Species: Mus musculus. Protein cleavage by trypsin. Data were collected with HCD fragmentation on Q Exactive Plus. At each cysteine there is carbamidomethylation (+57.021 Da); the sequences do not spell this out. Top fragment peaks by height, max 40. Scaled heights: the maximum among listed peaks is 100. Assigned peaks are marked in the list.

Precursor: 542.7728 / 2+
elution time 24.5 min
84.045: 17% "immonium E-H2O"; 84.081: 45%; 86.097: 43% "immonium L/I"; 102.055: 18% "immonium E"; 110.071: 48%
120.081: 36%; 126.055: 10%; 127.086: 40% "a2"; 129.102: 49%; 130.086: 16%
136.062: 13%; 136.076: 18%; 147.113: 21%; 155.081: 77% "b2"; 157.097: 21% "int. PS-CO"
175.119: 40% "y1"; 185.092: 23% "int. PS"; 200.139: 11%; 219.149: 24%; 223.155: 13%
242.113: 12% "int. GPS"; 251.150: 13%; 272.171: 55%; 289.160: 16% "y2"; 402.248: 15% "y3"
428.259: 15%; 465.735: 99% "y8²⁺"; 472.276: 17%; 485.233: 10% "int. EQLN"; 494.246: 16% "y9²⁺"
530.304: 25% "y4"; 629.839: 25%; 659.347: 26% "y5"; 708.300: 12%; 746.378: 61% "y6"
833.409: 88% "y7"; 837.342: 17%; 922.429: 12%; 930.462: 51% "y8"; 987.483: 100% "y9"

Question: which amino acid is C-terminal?
Arginine (R).

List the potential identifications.
1. PGPSSEQLNR | firm, 99%

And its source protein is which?
Mitochondrial outer membrane protein SLC25A46 (Slc25a46, Q9CQS4), residues 90 to 99.

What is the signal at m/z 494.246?
The peak at m/z 494.246 belongs to y9²⁺, i.e. the last 9 residues (GPSSEQLNR), charge 2+.